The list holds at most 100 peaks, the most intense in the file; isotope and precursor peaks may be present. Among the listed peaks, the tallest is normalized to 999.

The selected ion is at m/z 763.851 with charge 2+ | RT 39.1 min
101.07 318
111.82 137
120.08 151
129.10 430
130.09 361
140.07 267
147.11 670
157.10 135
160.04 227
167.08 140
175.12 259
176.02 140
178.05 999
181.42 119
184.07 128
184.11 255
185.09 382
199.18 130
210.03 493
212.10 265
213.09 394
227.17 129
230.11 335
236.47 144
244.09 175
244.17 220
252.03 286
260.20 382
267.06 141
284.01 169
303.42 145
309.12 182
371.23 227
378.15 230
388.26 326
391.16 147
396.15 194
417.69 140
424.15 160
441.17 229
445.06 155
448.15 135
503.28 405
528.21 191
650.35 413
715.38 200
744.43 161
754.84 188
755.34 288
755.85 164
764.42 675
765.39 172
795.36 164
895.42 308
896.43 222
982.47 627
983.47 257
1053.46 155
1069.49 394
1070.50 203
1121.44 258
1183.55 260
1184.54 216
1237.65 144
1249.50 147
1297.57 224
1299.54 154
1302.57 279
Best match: QTNNSSMNFDQIK 99%
Formula: C62H99N19O24S; Calculated monoisotopic mass: 1525.6831 Da; Bond coverage: 10 of 12; Neutral mass: 1525.687 Da; Order not shown by the fragments: Q1-T2, M7-N8
Labelled peaks: 147.11 y1; 260.20 y2; 388.26 y3; 503.28 y4; 650.35 y5; 895.42 y7; 982.47 y8; 1069.49 y9; 1183.55 y10; 1297.57 y11; 230.11 b2; 129.10 y1-H2O; 130.09 y1-NH3; 371.23 y3-NH3; 212.10 b2-H2O; 213.09 b2-NH3; 441.17 b4-NH3; 528.21 b5-NH3; 1121.44 b10-H2O; 1249.50 b11-H2O; 101.07 a1; 754.84 precursor-H2O(2+); 755.34 precursor-NH3(2+); 244.09 int DQ; 391.16 int FDQ; 120.08 imm F; 896.43 y7 iso1; 983.47 y8 iso1; 1070.50 y9 iso1; 1184.54 y10 iso1

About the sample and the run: Digestion enzyme: trypsin. Acquisition details: instrument Q Exactive, fragmentation HCD.